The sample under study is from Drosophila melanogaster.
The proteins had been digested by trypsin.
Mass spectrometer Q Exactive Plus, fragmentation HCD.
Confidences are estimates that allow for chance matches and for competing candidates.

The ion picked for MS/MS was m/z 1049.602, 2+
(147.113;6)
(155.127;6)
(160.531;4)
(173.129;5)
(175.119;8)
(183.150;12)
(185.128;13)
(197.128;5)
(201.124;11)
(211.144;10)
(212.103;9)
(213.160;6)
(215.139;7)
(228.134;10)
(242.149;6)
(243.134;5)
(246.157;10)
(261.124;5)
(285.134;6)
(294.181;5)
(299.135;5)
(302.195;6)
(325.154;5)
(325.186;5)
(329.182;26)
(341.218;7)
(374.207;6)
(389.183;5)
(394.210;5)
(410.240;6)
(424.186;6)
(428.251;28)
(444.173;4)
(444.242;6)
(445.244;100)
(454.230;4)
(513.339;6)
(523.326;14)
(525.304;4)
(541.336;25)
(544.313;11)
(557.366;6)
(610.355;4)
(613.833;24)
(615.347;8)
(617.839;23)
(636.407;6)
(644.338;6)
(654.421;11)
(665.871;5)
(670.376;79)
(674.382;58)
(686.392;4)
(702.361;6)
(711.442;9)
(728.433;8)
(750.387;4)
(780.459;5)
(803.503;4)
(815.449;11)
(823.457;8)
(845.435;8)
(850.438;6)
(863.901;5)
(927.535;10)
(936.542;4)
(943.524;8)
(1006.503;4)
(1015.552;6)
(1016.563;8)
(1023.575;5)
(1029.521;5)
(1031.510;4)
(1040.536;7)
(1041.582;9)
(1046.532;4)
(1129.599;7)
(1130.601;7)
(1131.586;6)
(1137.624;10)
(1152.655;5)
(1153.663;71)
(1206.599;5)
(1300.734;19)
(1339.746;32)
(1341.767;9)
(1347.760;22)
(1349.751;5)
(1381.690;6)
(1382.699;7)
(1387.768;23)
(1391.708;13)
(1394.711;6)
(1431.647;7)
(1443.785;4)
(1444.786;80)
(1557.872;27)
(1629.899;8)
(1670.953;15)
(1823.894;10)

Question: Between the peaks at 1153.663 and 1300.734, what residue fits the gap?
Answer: Subtraction gives 147.071, which matches the residue mass of phenylalanine (F) (147.068).

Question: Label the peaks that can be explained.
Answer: y1 +R(+10.01) 185.128, y3 +PY 445.244, y4 +V 544.313, y5 +A 615.347, y6 +L 728.433, y8 +SQ 943.524, y10 +PI 1153.663, y11 +F 1300.734, y12 +S 1387.768, y13 +G 1444.786, y14 +L 1557.872, y15 +L 1670.953, b2 +SL 201.124, b3 +Q 329.182, b4 +V 428.251, b5 +L 541.336, b6 +L 654.421, b7 +G 711.442, b4-H2O 410.240, b5-H2O 523.326, b6-H2O 636.407, b8-H2O 780.459, b9-H2O 927.535, a2 173.129, a5 513.339, internal PI-CO 183.150, internal VP 197.128, internal PI 211.144, internal VL 213.160, internal QV 228.134, internal LQ 242.149, internal PY 261.124, internal LQV 341.218, internal GSFP 389.183, internal PISQLA 610.355

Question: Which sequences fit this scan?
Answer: SLQVLLGSFPISQLAVPYR(+10.01)
ID confidence: 99%

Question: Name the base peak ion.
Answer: m/z 445.244 = y3; the last 3 residues (PYR), charge 1+.

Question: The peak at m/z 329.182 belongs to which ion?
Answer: That's b3 at m/z 329.182, in other words the first 3 residues (SLQ), charge 1+.

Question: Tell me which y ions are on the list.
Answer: y1, y3, y4, y5, y6, y8, y10, y11, y12, y13, y14 and y15.